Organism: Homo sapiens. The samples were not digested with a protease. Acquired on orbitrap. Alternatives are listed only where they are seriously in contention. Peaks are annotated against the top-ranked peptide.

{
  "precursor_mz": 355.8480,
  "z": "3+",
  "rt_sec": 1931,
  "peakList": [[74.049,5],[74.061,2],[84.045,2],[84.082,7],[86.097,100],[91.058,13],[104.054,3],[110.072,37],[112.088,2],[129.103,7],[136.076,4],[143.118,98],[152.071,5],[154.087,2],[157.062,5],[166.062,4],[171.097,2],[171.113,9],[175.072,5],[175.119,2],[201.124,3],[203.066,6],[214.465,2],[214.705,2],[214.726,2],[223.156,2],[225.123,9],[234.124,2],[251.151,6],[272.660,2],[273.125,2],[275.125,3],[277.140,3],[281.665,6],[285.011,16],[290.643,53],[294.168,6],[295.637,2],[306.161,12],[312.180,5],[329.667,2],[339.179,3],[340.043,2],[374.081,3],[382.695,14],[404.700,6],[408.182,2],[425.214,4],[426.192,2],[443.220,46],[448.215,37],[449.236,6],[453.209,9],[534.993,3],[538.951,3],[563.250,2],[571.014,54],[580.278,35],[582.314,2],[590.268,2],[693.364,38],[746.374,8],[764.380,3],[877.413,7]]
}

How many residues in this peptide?
Peptide length = 9 residues.

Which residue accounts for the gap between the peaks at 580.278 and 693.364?
Difference 113.086, in line with leucine or isoleucine (L/I) (residue mass 113.084).

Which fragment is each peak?
306.161 = y2 +RM | 443.220 = y3 +H | 580.278 = y4 +H | 290.643 = y4 2+ | 693.364 = y5 +I | 404.700 = y6 2+ +D | 448.215 = y7 2+ +S | 171.113 = b2 +GL | 426.192 = y3-NH3 | 563.250 = y4-NH3 | 877.413 = y7-H2O | 143.118 = a2 | 175.072 = internal SD-CO | 201.124 = internal LS | 203.066 = internal SD | 223.156 = internal IH-CO | 251.151 = internal IH | 275.125 = internal HH | 294.168 = internal HR | 453.209 = internal SDIH | 86.097 = imm(L/I) | 104.054 = imm(M) | 110.072 = imm(H) | 112.088 = imm(R-NH3)

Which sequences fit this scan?
GLSDIHHRM - secure, 99%